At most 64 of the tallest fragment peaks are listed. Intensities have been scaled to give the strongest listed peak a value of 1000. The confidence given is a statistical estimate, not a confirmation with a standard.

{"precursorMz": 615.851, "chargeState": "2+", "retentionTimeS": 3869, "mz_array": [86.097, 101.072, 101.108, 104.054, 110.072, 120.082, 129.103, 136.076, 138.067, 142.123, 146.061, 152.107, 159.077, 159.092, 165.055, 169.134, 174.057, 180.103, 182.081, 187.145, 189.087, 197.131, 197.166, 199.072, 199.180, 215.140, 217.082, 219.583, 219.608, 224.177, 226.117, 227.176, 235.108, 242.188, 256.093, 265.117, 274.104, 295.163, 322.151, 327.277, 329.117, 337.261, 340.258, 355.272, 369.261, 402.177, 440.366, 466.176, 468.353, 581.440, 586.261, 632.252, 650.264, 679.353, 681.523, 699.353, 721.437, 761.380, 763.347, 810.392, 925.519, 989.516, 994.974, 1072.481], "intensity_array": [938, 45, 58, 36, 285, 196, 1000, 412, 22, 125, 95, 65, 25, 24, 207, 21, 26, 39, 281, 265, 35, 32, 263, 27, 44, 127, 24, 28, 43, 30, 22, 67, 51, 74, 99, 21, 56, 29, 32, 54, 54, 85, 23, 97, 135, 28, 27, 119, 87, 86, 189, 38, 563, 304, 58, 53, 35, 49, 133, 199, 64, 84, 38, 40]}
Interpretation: KLILLPSHM(+15.99)Y
Estimated probability: 99%
Elemental formula: C58H95N13O14S
Calculated mass: 1229.6842 Da
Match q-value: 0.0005
From protein: Probable helicase senataxin (SETX, Q7Z333)
Protein's organism: Homo sapiens
Measured neutral mass: 1229.687 Da
Order not shown by the fragments: K1-L2, P6-S7
Interpreted peaks: y1 +Y at 182.081 | y2 +M(+15.99) at 329.117 | y3 +H at 466.176 | y5 +PS at 650.264 | y6 +L at 763.347 | y8 +IL at 989.516 | b2 +KL at 242.188 | b3 +I at 355.272 | b4 +L at 468.353 | b5 +L at 581.440 | y2-CH4SO at 265.117 | y3-CH4SO at 402.177 | y5-CH4SO at 586.261 | y5-H2O at 632.252 | y6-CH4SO at 699.353 | y8-CH4SO at 925.519 | b2-H2O at 224.177 | b3-H2O at 337.261 | a1 at 101.108 | a3 at 327.277 | int LI-CO at 199.180 | int LI at 227.176 | int PSH at 322.151 | int LIL at 340.258 | imm. L/I at 86.097 | imm. M at 104.054 | imm. H at 110.072 | imm. Y at 136.076

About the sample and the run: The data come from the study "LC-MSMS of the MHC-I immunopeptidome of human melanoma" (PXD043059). The sample analysed here came from Homo sapiens. Experimental condition: extract: MHC class I immunoprecipitated peptides. These are peptides measured without any protease digest. Acquired on orbitrap.